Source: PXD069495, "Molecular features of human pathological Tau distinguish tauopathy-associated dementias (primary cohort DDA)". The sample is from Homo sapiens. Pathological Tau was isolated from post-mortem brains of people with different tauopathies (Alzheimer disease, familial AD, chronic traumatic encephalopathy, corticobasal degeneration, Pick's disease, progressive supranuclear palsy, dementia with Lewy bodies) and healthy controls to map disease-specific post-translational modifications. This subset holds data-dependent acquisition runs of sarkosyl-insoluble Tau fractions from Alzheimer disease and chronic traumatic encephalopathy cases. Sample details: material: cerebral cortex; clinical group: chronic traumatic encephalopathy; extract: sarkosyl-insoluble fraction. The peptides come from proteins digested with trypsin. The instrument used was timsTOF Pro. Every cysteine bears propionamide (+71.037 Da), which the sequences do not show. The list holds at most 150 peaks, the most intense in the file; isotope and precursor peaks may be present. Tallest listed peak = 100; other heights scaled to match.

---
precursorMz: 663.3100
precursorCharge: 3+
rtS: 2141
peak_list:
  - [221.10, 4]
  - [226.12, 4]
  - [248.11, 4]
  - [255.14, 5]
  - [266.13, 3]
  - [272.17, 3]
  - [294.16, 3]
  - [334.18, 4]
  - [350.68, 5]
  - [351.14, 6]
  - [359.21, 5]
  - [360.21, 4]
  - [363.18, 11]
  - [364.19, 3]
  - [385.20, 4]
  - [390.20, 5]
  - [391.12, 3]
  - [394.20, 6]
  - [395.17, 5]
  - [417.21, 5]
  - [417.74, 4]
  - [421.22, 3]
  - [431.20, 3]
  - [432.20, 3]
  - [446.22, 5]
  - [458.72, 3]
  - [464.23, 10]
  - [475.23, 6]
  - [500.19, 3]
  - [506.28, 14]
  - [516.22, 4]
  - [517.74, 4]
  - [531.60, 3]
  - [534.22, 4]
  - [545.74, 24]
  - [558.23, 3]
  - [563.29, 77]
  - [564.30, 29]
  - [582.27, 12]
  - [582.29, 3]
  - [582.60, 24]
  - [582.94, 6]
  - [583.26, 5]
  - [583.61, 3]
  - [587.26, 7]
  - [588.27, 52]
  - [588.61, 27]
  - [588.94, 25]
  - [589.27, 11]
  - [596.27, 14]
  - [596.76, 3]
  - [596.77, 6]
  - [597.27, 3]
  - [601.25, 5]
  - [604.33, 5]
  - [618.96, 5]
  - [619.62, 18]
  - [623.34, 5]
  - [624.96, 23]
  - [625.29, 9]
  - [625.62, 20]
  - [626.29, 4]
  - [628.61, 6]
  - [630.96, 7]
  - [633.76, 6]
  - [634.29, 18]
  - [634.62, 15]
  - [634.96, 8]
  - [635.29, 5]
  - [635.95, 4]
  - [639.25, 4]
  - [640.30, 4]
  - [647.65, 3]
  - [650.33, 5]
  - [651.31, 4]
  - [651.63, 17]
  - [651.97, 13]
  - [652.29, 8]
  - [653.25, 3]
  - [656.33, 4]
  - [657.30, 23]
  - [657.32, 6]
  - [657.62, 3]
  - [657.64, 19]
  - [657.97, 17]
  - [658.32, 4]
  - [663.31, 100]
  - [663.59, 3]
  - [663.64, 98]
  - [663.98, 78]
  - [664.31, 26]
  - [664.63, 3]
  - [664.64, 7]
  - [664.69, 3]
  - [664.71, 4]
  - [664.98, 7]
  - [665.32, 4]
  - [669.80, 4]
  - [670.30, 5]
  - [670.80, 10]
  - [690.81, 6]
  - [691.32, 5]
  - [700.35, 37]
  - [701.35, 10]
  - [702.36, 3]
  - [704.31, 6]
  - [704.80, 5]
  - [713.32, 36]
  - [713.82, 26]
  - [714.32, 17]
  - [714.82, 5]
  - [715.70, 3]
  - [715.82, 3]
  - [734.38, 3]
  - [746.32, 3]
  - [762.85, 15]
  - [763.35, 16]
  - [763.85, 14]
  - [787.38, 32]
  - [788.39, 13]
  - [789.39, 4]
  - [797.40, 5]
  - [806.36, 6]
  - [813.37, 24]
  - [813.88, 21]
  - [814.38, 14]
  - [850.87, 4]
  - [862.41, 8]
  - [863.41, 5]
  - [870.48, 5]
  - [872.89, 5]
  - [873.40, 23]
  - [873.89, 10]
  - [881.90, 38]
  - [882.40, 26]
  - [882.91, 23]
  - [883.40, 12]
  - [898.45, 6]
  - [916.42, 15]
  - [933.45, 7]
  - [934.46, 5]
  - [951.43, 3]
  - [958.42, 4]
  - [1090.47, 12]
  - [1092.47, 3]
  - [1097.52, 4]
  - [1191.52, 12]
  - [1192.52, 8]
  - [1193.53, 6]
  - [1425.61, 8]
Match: PQHTVSFTCESHGFSPR
P(correct): 99%
Mods: only the fixed ones | Monoisotopic mass: 1986.9006 Da | Backbone bonds with an ion: 15 of 16 | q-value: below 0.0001 | Measured neutral mass: 1986.908 Da
Identified fragments: 226.12 (b2), 255.14 (y2-NH3), 266.13 (int QH), 272.17 (y2), 334.18 (int VSF), 350.68 (y6^2+), 359.21 (y3), 363.18 (b3), 390.20 (b7-H2O^2+), 394.20 (y7^2+), 446.22 (b4-H2O), 458.72 (y8^2+), 464.23 (b4), 506.28 (y4), 545.74 (y9^2+), 563.29 (b5), 564.30 (b5 iso1), 587.26 (y10-H2O^2+), 588.27 (y15^3+), 588.61 (y15^3+ iso1), 588.94 (y15^3+ iso2), 589.27 (y15^3+ iso3), 596.27 (y10^2+), 596.77 (y10^2+ iso1), 597.27 (y10^2+ iso2), 630.96 (y16^3+), 650.33 (b6), 657.30 (prec-H2O^3+), 657.62 (prec-NH3^3+), 657.64 (prec-H2O^3+ iso1), 657.97 (prec-H2O^3+ iso2), 663.31 (prec^3+), 663.64 (prec^3+ iso1), 663.98 (prec^3+ iso2), 664.31 (prec^3+ iso3), 669.80 (y11^2+), 670.30 (y11^2+ iso1), 700.35 (y6), 701.35 (y6 iso1), 702.36 (y6 iso2), 704.31 (b12-H2O^2+), 704.80 (b12-NH3^2+), 713.32 (b12^2+), 713.82 (b12^2+ iso1), 714.32 (b12^2+ iso2), 714.82 (b12^2+ iso3), 762.85 (y13^2+), 763.35 (y13^2+ iso1), 763.85 (y13^2+ iso2), 787.38 (y7), 788.39 (y7 iso1), 789.39 (y7 iso2), 797.40 (b7), 806.36 (b14-H2O^2+), 813.37 (y14^2+), 813.88 (y14^2+ iso1), 814.38 (y14^2+ iso2), 872.89 (y15-H2O^2+), 873.40 (y15-NH3^2+), 873.89 (y15-NH3^2+ iso1), 881.90 (y15^2+), 882.40 (y15^2+ iso1), 882.91 (y15^2+ iso2), 883.40 (y15^2+ iso3), 898.45 (b8), 916.42 (y8), 1090.47 (y9), 1191.52 (y10), 1192.52 (y10 iso1), 1193.53 (y10 iso2), 1425.61 (b12)